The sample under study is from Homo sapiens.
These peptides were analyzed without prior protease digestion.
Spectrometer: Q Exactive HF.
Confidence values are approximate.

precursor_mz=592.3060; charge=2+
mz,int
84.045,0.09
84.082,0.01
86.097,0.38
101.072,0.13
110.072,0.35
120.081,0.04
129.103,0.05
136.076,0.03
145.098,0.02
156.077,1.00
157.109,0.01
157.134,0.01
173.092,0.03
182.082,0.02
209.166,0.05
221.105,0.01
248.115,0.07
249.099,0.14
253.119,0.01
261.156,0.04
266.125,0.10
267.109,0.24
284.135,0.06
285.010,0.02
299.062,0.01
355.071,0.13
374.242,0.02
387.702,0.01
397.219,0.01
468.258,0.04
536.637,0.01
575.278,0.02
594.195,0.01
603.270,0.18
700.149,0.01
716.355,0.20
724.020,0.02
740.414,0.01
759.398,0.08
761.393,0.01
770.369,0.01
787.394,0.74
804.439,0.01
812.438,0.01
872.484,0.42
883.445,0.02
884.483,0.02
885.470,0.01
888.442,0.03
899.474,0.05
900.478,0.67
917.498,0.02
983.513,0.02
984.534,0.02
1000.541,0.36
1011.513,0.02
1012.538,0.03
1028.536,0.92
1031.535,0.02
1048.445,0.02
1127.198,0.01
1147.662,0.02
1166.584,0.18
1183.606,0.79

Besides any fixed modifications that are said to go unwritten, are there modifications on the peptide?
Negative.

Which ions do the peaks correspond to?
[(84.045, "imm(E-H2O)"), (86.097, "imm(L/I)"), (101.072, "imm(Q)"), (110.072, "imm(H)"), (156.077, "y1"), (266.125, "y2-H2O"), (267.109, "y2-NH3"), (284.135, "y2"), (397.219, "y3"), (468.258, "y4"), (575.278, "a4"), (603.270, "b4"), (716.355, "b5"), (759.398, "a6"), (770.369, "b6-NH3"), (787.394, "b6"), (872.484, "a7"), (883.445, "b7-NH3"), (900.478, "b7"), (1000.541, "a8"), (1011.513, "b8-NH3"), (1028.536, "b8"), (1183.606, "prec")]

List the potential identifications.
RMWEIAIQH (99%)